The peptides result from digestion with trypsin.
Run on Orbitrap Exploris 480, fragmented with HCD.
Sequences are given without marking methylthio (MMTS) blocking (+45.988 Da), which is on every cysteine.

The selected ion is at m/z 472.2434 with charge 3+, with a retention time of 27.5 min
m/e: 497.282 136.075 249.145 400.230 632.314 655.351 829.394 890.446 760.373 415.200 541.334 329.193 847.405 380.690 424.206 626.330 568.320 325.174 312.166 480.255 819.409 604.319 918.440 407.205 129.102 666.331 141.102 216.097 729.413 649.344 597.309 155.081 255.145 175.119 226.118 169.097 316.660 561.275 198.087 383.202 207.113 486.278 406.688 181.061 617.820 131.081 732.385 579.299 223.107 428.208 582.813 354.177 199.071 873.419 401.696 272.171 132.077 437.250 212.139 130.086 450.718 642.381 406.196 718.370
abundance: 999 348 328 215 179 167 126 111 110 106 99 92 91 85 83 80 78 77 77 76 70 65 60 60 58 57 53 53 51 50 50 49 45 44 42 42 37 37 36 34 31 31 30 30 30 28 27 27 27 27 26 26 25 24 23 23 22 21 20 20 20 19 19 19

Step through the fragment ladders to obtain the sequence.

The precursor ion (m/z 472.2434, charge 3+) has a neutral mass of 1413.708 Da.

y series | from C-terminus | start H2O + H+ (19.018):
y1 175.119: +156.101 = R
y2 272.171: +97.052 = P
y3 329.193: +57.022 = G
y4 400.230: +71.037 = A
y5 497.282: +97.052 = P
y6 568.320: +71.038 = A
y7 655.351: +87.031 = S
Step from the last y ion to MH+: 759.36 = an unassigned stretch

The b ions, taken from the N-terminus, build up from a proton (1.007):
b 407.205: +406.198 = an unassigned stretch
b 561.275: +154.070 = a gap that could be G + P
b 632.314: +71.039 = A
b 760.373: +128.059 = Q
b 847.405: +87.032 = S
b 918.440: +71.035 = A

Reading, N- to C-terminus: (406.198 Da)(154.070 Da)AQSAPAGPR (unresolved stretches are given as masses).

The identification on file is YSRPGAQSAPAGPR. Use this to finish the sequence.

YSR accounts for the 406.198 gap (calc. 406.196).
PG accounts for the 154.070 gap (calc. 154.074).
The whole peptide comes to 1413.711 Da, against 1413.708 measured.

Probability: 99%
Marked peaks: 497.282 (y5), 136.075 (imm Y), 249.145 (y5²⁺), 400.230 (y4), 632.314 (b6), 655.351 (y7), 829.394 (b8-H2O), 890.446 (a9), 760.373 (b7), 415.200 (b8-H2O²⁺), 329.193 (y3), 847.405 (b8), 380.690 (b7²⁺), 424.206 (b8²⁺), 626.330 (y13²⁺), 568.320 (y6), 312.166 (y3-NH3), 480.255 (y5-NH3), 819.409 (a8), 604.319 (a6), 918.440 (b9), 407.205 (b3), 141.102 (internal AP-CO), 216.097 (internal QS), 155.081 (internal PG), 255.145 (y2-NH3), 175.119 (y1), 226.118 (internal PGA), 169.097 (internal AP), 316.660 (b6²⁺), 561.275 (b5), 198.087 (internal QS-H2O), 383.202 (y4-NH3), 617.820 (y13-NH3²⁺), 223.107 (a2), 582.813 (y12²⁺), 354.177 (internal PGAQ), 272.171 (y2), 450.718 (b9-H2O²⁺)